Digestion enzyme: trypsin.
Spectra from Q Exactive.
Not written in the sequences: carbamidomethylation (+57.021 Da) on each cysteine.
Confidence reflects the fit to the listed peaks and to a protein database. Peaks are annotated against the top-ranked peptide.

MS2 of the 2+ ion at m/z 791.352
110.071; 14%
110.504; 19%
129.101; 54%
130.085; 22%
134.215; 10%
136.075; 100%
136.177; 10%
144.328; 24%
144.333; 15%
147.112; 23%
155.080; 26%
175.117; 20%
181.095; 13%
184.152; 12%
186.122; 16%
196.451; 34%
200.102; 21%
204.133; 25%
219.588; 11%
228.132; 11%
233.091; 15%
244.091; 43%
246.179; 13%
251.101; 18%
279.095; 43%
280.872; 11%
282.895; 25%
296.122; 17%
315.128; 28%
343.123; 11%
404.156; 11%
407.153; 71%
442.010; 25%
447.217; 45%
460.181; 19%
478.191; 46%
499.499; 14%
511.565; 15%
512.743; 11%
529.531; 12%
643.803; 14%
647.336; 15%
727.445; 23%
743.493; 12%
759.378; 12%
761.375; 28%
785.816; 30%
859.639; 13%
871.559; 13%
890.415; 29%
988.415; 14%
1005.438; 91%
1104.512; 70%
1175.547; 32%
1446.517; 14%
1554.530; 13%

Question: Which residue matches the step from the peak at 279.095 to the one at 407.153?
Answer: Observed 128.058, residue mass 128.059, matched to glutamine (Q).

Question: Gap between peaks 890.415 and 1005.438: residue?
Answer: The match is aspartate (D): gap 115.023, residue mass 115.027.

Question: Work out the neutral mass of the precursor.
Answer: The calculation (m/z − 1.00728) × 2 returns 1580.689 Da.

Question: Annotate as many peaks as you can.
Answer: 147.112 is y1, 204.133 is y2, 447.217 is y4, 647.336 is y6, 761.375 is y7, 890.415 is y8, 1005.438 is y9, 1104.512 is y10, 1175.547 is y11, 279.095 is b2, 407.153 is b3, 478.191 is b4, 129.101 is y1-H2O, 130.085 is y1-NH3, 186.122 is y2-H2O, 988.415 is y9-NH3, 460.181 is b4-H2O, 251.101 is a2, 200.102 is int(QA), 228.132 is int(LN), 244.091 is int(DQ), 315.128 is int(DQA), 136.075 is immonium Y

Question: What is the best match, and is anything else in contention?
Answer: YDQAVDENSLNEGK
Estimated probability: 99%